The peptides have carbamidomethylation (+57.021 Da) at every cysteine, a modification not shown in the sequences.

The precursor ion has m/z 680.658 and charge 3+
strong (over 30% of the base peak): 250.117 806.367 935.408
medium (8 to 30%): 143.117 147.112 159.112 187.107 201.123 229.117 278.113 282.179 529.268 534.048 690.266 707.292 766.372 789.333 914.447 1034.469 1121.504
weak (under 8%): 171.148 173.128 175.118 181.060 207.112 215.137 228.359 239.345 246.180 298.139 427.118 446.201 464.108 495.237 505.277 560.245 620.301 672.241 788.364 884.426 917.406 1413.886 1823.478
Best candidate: NYGGSVEVLSVEGEDCVVK (99%)
Share of listed intensity explained: 70%
Peak identities:
147.112  y1
159.112  SV-28 internal
173.128  y3^2
187.107  SV internal
201.123  LS internal
229.117  VE internal
246.180  y2
250.117  a2
278.113  b2
505.277  y4
560.245  b6-18
620.301  y5
690.266  b7-17
707.292  b7
788.364  b8-18
789.333  b8-17
806.367  b8
917.406  y8-18
935.408  y8
1034.469  y9
1121.504  y10

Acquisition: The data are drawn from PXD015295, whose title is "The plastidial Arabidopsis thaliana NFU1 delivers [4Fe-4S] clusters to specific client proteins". Taxonomy: Arabidopsis thaliana. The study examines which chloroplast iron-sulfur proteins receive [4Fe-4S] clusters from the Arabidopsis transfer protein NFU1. The sample: material: seedlings; time: 14 days; extract: anti-GFP co-immunoprecipitate. The peptides come from proteins digested with trypsin. Instrument used: Q Exactive. Fragment m/z values are singly charged equivalents where a charge could be assigned, and as recorded otherwise.